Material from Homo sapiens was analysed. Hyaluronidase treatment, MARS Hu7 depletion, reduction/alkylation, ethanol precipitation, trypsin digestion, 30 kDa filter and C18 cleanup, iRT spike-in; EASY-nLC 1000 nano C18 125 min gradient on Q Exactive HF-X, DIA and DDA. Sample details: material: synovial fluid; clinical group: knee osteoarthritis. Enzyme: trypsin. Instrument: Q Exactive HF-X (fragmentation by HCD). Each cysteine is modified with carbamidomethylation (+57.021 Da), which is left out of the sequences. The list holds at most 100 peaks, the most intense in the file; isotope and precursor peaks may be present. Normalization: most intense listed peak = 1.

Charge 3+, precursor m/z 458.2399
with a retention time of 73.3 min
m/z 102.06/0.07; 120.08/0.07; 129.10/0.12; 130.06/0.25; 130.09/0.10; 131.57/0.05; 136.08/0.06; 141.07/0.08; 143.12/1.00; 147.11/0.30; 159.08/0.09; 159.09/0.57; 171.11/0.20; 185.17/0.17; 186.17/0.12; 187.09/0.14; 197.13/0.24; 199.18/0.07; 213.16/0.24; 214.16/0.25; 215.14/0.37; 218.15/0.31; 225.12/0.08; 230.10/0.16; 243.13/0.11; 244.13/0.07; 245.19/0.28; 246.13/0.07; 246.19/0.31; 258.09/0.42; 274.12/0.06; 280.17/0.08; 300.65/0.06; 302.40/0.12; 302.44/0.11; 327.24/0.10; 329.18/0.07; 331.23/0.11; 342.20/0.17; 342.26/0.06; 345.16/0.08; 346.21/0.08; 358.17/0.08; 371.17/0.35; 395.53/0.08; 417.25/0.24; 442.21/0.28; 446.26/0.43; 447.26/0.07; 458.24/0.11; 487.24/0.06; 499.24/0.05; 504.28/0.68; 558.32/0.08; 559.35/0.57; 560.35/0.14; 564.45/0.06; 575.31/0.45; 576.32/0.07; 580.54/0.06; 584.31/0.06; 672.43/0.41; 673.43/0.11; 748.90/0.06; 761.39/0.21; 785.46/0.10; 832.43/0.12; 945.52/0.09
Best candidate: GLPCLAWASAQAK, probability 0.99
Mass error: +0.7 ppm; Explained intensity: 45%; Protein match: Prothrombin (F2, P00734); Location: 231-243; Measured neutral mass: 1371.698 Da; Order not shown by the fragments: G1-L2, P3-C4
Marked peaks: [(143.12, "a2+"), (504.28, "y5+"), (159.09, "immonium W"), (575.31, "y6+"), (371.17, "int LPC"), (218.15, "y2+"), (147.11, "y1+"), (442.21, "int PCLA"), (417.25, "y4+"), (761.39, "y7+"), (171.11, "b2+"), (129.10, "y1-H2O+"), (832.43, "y8+"), (458.24, "prec+++"), (130.09, "y1-NH3+"), (945.52, "y9+"), (358.17, "int ASAQ"), (345.16, "int CLA"), (346.21, "y3+"), (329.18, "y3-NH3+"), (244.13, "y5-NH3++"), (576.32, "y6+ 13C")]